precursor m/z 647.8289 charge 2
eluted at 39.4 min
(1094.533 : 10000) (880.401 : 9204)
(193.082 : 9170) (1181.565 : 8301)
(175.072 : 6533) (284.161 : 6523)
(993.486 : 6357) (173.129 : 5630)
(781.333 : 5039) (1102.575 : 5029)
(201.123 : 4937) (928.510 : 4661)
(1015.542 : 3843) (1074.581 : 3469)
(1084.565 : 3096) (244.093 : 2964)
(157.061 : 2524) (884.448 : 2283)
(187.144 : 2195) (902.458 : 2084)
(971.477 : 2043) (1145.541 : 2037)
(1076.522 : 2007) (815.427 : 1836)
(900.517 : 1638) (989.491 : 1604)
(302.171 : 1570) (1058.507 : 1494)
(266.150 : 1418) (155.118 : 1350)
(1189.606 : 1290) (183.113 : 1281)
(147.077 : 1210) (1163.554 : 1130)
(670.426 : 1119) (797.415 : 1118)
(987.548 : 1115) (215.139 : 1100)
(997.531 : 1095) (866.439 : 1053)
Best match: LSTLVREESSSS (99%)
Mods: none | Molecular formula: C52H91N15O23 | Precursor mass error: +1.6 ppm | Intensity explained: 81% | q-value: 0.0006 | Order not fixed by the main ion series: none
Ion assignments:
193.082  y2
781.333  y7
880.401  y8
993.486  y9
1094.533  y10
1181.565  y11
201.123  b2
302.171  b3
670.426  b6
928.510  b8
1015.542  b9
1102.575  b10
1189.606  b11
175.072  y2-H2O
1076.522  y10-H2O
1163.554  y11-H2O
183.113  b2-H2O
284.161  b3-H2O
997.531  b9-H2O
1084.565  b10-H2O
173.129  a2
900.517  a8
987.548  a9
1074.581  a10
187.144  int. TL-CO
215.139  int. TL

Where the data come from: Protein digestion was performed with Asp-N. The mass spectrometer used was Orbitrap Exploris 480, with HCD as the fragmentation method.